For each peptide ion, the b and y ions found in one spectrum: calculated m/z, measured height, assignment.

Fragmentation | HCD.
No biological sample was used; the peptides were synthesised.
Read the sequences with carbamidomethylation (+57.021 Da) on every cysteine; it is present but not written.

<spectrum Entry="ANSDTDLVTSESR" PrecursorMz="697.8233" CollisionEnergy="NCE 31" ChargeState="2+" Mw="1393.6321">
<mz>175.119 186.087 262.151 273.119 388.146 391.194 478.226 489.194 579.273 604.221 662.305 678.342 717.305 791.426 816.373 906.453 917.421 1007.500 1122.527 1209.559 1220.528 1323.602</mz>
<intensity>4 33 18 9 5 6 23 4 100 4 1 72 4 38 1 43 1 36 22 37 1 1</intensity>
<label>"y1" "b2" "y2" "b3" "b4" "y3" "y4" "b5" "y5" "b6" "y12 2+" "y6" "b7" "y7" "b8" "y8" "b9" "y9" "y10" "y11" "b12" "y12"</label>
</spectrum>

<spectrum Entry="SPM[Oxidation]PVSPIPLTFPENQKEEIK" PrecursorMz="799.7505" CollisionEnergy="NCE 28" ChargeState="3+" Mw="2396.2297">
<mz>147.113 185.092 260.197 332.127 518.282 528.249 557.791 615.281 631.325 712.333 738.391 786.917 825.417 888.479 891.985 935.501 1017.521 1035.554 1114.574 1261.642 1362.690 1572.827</mz>
<intensity>28 13 23 19 10 24 83 20 22 12 18 72 81 12 17 32 16 17 100 15 12 17</intensity>
<label>"y1" "b2" "y2" "b3" "y4" "b5" "y9 2+" "b6" "y10 2+" "b7" "y12 2+" "y13 2+" "b8" "y7" "y15 2+" "y16 2+" "y8" "b10" "y9" "y10" "y11" "y13"</label>
</spectrum>

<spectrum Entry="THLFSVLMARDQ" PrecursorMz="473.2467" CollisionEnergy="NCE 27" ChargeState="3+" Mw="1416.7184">
<mz>147.076 239.114 262.103 310.645 352.198 367.187 418.204 489.242 499.266 586.298 620.282 685.367 733.366 798.451</mz>
<intensity>11 7 1 10 9 6 6 63 7 17 100 36 30 19</intensity>
<label>"y1" "b2" "y2" "y5 2+" "b3" "y6 2+" "y3" "y4" "b4" "b5" "y5" "b6" "y6" "b7"</label>
</spectrum>

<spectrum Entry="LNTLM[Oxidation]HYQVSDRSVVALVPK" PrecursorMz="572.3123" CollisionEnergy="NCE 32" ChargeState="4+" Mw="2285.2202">
<mz>147.113 228.134 244.166 329.182 509.245 554.275 566.649 585.846 615.661 635.380 653.356 687.038 699.409 725.053 726.360 780.941 849.470 915.962</mz>
<intensity>27 19 100 3 2 3 8 8 13 4 11 22 3 13 3 8 6 14</intensity>
<label>"y1" "b2" "y2" "b3" "b8 2+" "b14 3+" "y15 3+" "y11 2+" "y16 3+" "y12 2+" "y17 3+" "y18 3+" "y13 2+" "y19 3+" "b6" "y14 2+" "y15 2+" "b16 2+"</label>
</spectrum>

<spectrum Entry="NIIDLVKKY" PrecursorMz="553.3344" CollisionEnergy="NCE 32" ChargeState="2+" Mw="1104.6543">
<mz>182.081 228.134 310.176 325.715 341.218 383.229 438.271 439.771 456.245 462.797 496.313 537.340 650.424 668.398 765.451 878.535 924.588 991.619</mz>
<intensity>14 100 33 2 13 3 46 19 13 1 10 13 17 2 42 76 1 1</intensity>
<label>"y1" "b2" "y2" "y5 2+" "b3" "y6 2+" "y3" "y7 2+" "b4" "b8 2+" "y8 2+" "y4" "y5" "b6" "y6" "y7" "b8" "y8"</label>
</spectrum>

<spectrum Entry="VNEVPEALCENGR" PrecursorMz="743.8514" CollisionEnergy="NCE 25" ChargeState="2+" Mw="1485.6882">
<mz>214.119 343.161 442.230 523.240 572.774 635.257 748.341 819.378 852.446 1045.473 1144.542 1273.584</mz>
<intensity>10 44 20 13 2 3 3 3 2 100 4 3</intensity>
<label>"b2" "b3" "b4" "y9 2+" "y10 2+" "y5" "y6" "y7" "b8" "y9" "y10" "y11"</label>
</spectrum>

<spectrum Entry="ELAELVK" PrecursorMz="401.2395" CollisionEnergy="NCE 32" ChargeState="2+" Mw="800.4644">
<mz>147.113 243.134 246.181 280.176 314.171 336.718 359.265 443.214 488.308 556.298 559.345 672.429</mz>
<intensity>64 16 53 3 64 1 50 1 37 1 100 5</intensity>
<label>"y1" "b2" "y2" "y5 2+" "b3" "y6 2+" "y3" "b4" "y4" "b5" "y5" "y6"</label>
</spectrum>